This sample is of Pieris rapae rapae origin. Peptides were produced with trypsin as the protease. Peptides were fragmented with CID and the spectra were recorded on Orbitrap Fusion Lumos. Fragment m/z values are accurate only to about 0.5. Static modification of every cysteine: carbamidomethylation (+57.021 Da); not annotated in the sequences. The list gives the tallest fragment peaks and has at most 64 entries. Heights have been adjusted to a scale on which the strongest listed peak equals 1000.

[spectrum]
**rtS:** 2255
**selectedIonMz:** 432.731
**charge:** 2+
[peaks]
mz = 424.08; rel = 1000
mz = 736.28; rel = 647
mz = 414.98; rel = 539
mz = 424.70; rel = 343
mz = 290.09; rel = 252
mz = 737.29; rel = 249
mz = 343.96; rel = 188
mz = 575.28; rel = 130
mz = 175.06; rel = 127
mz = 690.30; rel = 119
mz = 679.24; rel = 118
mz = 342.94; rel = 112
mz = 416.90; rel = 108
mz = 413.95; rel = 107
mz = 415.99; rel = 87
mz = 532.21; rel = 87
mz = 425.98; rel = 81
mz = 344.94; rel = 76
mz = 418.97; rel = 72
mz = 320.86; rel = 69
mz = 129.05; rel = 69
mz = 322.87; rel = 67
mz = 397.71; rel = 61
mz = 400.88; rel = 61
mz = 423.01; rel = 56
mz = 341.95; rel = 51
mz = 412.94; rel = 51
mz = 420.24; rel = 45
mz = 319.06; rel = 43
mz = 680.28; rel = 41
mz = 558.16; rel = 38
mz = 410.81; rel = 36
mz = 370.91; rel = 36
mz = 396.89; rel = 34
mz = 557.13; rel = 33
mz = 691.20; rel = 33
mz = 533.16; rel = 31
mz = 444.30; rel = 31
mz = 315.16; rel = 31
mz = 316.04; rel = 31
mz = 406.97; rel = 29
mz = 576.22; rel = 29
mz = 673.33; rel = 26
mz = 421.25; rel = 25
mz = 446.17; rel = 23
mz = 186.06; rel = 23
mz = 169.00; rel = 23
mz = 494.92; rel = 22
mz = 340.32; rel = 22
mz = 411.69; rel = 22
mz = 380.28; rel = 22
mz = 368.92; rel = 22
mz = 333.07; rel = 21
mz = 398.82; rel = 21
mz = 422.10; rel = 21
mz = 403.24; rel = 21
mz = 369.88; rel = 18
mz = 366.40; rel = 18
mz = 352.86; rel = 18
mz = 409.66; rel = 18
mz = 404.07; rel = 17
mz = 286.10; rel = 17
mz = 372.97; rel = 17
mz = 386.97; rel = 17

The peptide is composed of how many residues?
It contains 7 residues.

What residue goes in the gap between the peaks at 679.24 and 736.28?
The peaks are 57.04 apart, matching glycine (G) with residue mass 57.02.

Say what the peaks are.
169.00 (b2-NH3), 175.06 (y1), 186.06 (b2), 290.09 (y2), 315.16 (b3-H2O), 333.07 (b3), 424.08 (p-H2O++), 424.70 (p-NH3++), 446.17 (b4), 532.21 (y4), 533.16 (y4 isotope), 558.16 (b5-NH3), 575.28 (b5), 576.22 (b5 isotope), 673.33 (b6-NH3), 679.24 (y5), 680.28 (y5 isotope), 690.30 (b6), 691.20 (b6 isotope), 736.28 (y6), 737.29 (y6 isotope)

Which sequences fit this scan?
KGFLEDR [firm, 99%]

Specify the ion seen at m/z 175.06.
At m/z 175.06 the ion is y1, which denotes the last residue (R), charge 1+.